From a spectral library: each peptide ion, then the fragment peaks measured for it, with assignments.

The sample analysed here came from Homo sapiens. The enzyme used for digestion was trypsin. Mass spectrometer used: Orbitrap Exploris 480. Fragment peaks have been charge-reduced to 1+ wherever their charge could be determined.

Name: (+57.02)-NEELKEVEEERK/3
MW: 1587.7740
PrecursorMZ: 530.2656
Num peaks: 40
172.072 17 b1
175.119 18
214.082 11
215.139 22
240.134 11
242.186 14 int(LK)
256.093 14
273.119 34 a2
283.104 11 b2-H2O
301.114 25 b2
303.214 20 y2
304.161 11
336.669 14 y5-H2O²⁺
395.209 14 y6²⁺
430.157 12 b3
432.257 33 y3
450.725 13 y7-H2O²⁺
459.730 21 y7²⁺
482.261 12
515.261 14 y8-NH3²⁺
523.777 37 y8²⁺
524.590 11 p-NH3³⁺
538.251 10
561.299 61 y4
562.243 17
580.318 31 y9²⁺
635.836 37 y10-H2O²⁺
644.841 37 y10²⁺
661.315 13
672.332 20 y5-H2O
690.341 100 y5
700.358 13 y11-H2O²⁺
709.363 21 y11²⁺
714.355 20
728.351 25
783.352 11 b6-NH3
789.410 58 y6
900.441 16 y7-H2O
918.452 86 y7
1046.546 16 y8
Certainty: highly likely

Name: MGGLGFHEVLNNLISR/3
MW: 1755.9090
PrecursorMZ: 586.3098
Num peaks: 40
156.077 28
161.074 13 a2
175.119 32 y1
186.124 15
189.069 27 b2
195.022 9
201.124 10 int(IS)
213.033 10
228.134 10 int(LN)
244.093 9
246.090 25 b3
262.151 19 y2
267.109 12 int(HE)
284.106 22
312.101 11
375.235 39 y3
471.199 9 int(GFHE)
488.319 16 y4
569.282 15 b11-H2O²⁺
573.278 20
597.833 34 y10²⁺
602.362 21 y5
615.418 10
698.324 14
699.878 16 y12²⁺
716.405 40 y6
718.412 11
760.433 9
784.931 18 y14²⁺
797.396 14
804.929 25 y15-NH3²⁺
813.442 100 y15²⁺
829.369 9 b8
829.490 39 y7
860.425 10
928.437 12 b9
928.559 40 y8
959.557 11
1057.600 49 y9
1194.657 24 y10
Certainty: almost certain